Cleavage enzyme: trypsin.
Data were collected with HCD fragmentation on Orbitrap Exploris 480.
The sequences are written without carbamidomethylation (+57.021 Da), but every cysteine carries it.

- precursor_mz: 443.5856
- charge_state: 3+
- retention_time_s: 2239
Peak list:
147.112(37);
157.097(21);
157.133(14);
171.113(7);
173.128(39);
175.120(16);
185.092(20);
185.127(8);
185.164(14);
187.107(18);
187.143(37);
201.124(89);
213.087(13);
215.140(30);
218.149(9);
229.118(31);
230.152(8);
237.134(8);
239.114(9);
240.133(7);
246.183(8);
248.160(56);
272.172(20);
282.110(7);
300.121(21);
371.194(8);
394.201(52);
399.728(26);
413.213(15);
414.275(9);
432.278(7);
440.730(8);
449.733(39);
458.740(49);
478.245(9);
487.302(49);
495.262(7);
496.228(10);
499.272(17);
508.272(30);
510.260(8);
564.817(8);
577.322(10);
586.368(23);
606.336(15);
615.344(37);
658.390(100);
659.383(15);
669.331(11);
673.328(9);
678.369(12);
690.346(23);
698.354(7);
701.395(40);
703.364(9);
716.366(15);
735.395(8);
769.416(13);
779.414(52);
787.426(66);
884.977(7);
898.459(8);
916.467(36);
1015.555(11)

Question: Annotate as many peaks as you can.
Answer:
- 201.124: b2
- 248.160: y2
- 779.414: y7
- 458.740: y8^2
- 449.733: y8-18^2
- 173.128: a2
- 147.112: y1
- 615.344: y11^2
- 916.467: y8
- 508.272: y9^2
- 499.272: y9-18^2
- 606.336: y11-18^2
- 678.369: y6
- 1015.555: y9
- 577.322: y5
- 478.245: y4
- 898.459: y8-18
- 230.152: y2-18
- 564.817: y10^2

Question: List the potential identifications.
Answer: VTLVHTTVTETK (very strong, 99%)

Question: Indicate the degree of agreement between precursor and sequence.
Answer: The calculated value is m/z 443.5855, and the resulting error is +0.2 ppm.

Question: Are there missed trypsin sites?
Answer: Zero.

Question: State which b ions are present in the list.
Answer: b2.

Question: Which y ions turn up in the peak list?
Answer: y1, y2, y4, y5, y6, y7, y8, y9, y10 and y11.